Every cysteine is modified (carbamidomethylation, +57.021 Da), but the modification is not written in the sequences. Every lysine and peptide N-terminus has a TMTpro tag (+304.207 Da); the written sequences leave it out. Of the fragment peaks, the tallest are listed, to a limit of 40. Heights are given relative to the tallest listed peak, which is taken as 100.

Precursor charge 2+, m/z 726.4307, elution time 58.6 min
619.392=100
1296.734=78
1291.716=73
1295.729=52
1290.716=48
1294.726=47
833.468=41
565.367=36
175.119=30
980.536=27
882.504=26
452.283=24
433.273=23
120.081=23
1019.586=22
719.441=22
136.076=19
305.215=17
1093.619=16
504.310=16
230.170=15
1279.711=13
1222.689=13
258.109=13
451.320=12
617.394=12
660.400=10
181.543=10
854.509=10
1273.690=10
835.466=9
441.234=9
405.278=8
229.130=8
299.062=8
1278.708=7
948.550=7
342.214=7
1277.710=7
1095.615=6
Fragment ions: 175.12 = y1 +R; 619.39 = y5; 835.47 = y7 +TD; 948.55 = y8 +L; 1019.59 = y9 +A; 433.27 = b1 +Q; 504.31 = b2 +A; 617.39 = b3 +L; 833.47 = b5 +TD; 980.54 = b6 +F; 1093.62 = b7 +L; 229.13 = y2-NH3; 342.21 = y3-NH3; 405.28 = a1; 120.08 = F immonium; 305.22 = intact tag
First choice: QALTDFLLAR [0.99]
Precursor error: -0.0 ppm
Backbone bonds with an ion: 7 of 9
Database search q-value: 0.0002
Precursor neutral mass: 1450.847 Da
Residues the ladder does not order: T4-D5, L8-A9

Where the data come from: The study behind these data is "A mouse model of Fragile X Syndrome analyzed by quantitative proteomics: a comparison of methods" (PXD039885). The sample comes from Mus musculus. Sample details: material: cerebellum; tmt mix: wild type and Fmr1 knockout. Proteolysis: trypsin. Tandem mass spectra were obtained on Orbitrap Eclipse by means of HCD fragmentation.